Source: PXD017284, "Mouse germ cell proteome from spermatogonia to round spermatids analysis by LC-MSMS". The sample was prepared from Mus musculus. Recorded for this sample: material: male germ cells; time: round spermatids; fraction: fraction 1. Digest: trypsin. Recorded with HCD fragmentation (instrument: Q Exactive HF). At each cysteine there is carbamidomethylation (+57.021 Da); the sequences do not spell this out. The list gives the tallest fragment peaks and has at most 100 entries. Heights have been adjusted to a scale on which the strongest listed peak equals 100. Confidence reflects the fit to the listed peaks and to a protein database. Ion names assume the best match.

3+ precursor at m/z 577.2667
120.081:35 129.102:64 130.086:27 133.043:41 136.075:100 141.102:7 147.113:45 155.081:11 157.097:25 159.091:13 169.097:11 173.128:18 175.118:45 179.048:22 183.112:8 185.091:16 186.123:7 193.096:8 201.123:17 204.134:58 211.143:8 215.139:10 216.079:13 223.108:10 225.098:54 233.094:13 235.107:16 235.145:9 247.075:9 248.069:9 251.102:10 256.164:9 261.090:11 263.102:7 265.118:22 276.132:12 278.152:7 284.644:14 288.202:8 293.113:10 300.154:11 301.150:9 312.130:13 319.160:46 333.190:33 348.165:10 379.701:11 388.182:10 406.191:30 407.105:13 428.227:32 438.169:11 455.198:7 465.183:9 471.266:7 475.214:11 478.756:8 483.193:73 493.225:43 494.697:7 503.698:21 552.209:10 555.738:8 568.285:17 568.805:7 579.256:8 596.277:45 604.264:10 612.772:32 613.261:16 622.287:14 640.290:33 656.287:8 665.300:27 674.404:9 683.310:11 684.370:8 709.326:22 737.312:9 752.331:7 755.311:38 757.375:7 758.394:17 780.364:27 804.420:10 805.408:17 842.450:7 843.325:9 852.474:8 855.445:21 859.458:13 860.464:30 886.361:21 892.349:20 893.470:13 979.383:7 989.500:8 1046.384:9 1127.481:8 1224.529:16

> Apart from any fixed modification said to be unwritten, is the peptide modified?
No, nothing to report.

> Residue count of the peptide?
Length: 15 residues.

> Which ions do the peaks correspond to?
147.113 is y1, 333.190 is y2, 1127.481 is y9, 1224.529 is y10, 612.772 is y10^2, 656.287 is y11^2, 157.097 is b2, 256.164 is b3, 130.086 is y1-NH3, 348.165 is y5-H2O^2, 555.738 is y9-NH3^2, 604.264 is y10-NH3^2, 129.102 is a2, 136.075 is immonium Y, 159.091 is immonium W

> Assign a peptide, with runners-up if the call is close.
{"VGVYSPGDNQHQDWK": "secure, 99%"}

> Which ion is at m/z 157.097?
m/z 157.097 is b2: the first 2 residues (VG), charge 1+.

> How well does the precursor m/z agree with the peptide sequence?
Calc. m/z 577.2691, error -4.2 ppm.

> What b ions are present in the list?
b2 and b3.